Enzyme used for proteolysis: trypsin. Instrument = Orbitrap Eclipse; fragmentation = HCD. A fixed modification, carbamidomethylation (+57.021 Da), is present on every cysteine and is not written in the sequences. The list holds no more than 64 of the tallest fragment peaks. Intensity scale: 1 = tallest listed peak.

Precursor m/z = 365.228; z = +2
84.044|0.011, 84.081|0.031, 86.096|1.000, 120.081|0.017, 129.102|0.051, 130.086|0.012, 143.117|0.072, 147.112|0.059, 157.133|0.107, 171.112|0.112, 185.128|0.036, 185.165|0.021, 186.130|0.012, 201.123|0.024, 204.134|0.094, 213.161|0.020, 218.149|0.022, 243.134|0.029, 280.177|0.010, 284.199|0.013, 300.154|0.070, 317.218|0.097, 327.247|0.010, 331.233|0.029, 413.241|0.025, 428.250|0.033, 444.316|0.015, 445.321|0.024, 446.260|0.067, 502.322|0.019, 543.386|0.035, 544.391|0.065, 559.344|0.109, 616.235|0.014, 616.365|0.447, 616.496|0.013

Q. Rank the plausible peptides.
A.
1. LGLELGK (0.99)

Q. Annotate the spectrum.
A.
m/z 84.04: E-18 immonium
m/z 84.08: K-17 immonium
m/z 86.10: L/I immonium
m/z 129.10: y_1-18
m/z 130.09: y_1-17
m/z 143.12: a_2
m/z 147.11: y_1
m/z 171.11: b_2
m/z 204.13: y_2
m/z 243.13: internal LE
m/z 280.18: y_5^2
m/z 284.20: b_3
m/z 300.15: internal GLE
m/z 317.22: y_3
m/z 413.24: b_4
m/z 428.25: y_4-18
m/z 446.26: y_4
m/z 559.34: y_5
m/z 616.37: y_6